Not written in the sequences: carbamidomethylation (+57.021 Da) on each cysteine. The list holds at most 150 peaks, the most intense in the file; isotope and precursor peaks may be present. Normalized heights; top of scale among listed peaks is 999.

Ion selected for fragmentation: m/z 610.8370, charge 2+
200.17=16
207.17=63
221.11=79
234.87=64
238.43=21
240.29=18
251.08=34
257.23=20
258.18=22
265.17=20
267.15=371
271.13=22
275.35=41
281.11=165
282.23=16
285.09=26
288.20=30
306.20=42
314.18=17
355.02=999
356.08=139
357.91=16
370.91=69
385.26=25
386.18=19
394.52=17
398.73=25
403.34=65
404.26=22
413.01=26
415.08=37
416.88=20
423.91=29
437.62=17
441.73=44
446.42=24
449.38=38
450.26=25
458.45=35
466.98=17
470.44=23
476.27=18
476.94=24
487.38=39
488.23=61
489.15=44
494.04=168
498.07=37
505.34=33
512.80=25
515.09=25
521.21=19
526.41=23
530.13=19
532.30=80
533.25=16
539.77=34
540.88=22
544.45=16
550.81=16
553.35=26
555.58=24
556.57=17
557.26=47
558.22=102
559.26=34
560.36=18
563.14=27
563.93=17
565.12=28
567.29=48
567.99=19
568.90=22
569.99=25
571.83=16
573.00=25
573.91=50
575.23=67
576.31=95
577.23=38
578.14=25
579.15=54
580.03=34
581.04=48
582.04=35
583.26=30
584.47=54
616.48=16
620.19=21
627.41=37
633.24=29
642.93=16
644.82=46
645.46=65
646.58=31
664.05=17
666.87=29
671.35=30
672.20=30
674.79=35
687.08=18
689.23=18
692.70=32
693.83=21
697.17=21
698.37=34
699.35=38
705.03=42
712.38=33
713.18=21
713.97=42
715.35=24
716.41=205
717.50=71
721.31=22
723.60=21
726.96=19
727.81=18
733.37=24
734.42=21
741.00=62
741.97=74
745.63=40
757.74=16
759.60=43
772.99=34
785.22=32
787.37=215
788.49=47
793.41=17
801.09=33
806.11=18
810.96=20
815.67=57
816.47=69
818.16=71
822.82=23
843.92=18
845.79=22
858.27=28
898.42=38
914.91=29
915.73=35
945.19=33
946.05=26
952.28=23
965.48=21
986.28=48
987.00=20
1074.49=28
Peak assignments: 403.34 y3 +KQK, 532.30 y4 +E, 645.46 y5 +I, 716.41 y6 +A, 787.37 y7 +A, 494.04 y9(2+) +AQ, 306.20 b3 +SFA, 505.34 b5 +QA, 576.31 b6 +A, 1074.49 b10, 627.41 y5-H2O, 288.20 b3-H2O, 488.23 b5-NH3, 558.22 b6-H2O, 671.35 b7-H2O, 207.17 a2, 404.26 y3 isotope, 533.25 y4 isotope, 577.23 b6 isotope, 646.58 y5 isotope, 717.50 y6 isotope, 788.49 y7 isotope
Assignment: SFAQAAIEKQK (0.99)
Modified residues: none; Formula: C54H89N15O17; Calculated mass: 1219.6561 Da; Error: +2.8 ppm; Bond coverage: 8 of 10; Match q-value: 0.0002; Protein match: Isoleucine--tRNA ligase, mitochondrial (Iars2, Q8BIJ6); Location: 186-196; Species: Mus musculus

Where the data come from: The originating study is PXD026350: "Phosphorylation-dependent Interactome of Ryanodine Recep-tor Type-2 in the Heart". Sample: Mus musculus. The protein sample was treated with trypsin for digestion. The instrument was LTQ Orbitrap Discovery, and the fragmentation method was CID. The fragment scans are low resolution (about ±0.5 m/z).